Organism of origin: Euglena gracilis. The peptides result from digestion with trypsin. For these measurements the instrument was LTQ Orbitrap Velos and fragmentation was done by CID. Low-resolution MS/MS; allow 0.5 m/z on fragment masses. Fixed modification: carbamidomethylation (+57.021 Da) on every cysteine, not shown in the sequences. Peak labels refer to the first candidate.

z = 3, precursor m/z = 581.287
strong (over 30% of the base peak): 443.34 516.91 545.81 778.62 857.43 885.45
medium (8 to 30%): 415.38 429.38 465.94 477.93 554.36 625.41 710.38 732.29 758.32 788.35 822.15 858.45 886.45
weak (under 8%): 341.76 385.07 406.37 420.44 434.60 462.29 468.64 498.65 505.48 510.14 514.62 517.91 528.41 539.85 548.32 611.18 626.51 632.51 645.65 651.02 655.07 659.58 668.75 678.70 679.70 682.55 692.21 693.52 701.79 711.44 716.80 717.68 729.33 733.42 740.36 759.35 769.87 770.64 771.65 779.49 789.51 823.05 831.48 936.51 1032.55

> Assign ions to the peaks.
- b8++, 429.38
- y7++, 443.34
- y4, 462.29
- b9++, 477.93
- y8++, 516.91
- y5, 625.41
- y5 13C, 626.51
- b7, 710.38
- b7 13C, 711.44
- y13++, 778.62
- y6, 788.35
- y6 13C, 789.51
- y14++, 822.15
- b8, 857.43
- b8 13C, 858.45
- y7, 885.45
- y7 13C, 886.45
- b9-H2O, 936.51
- y8, 1032.55

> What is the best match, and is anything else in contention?
1) VSAEHSVFPYYTVDK 99%

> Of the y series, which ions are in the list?
y4, y5, y6, y7, y8, y13 and y14.

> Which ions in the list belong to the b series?
b7, b8 and b9.

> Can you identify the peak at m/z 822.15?
m/z 822.15: y14++, the last 14 residues (SAEHSVFPYYTVDK), charge 2+.

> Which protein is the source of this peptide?
Beta-1,3-glucan phosphorylase (LDP1, A0A8D4WZD9), residues 68 to 82; it is shared, with other genes numbering 1.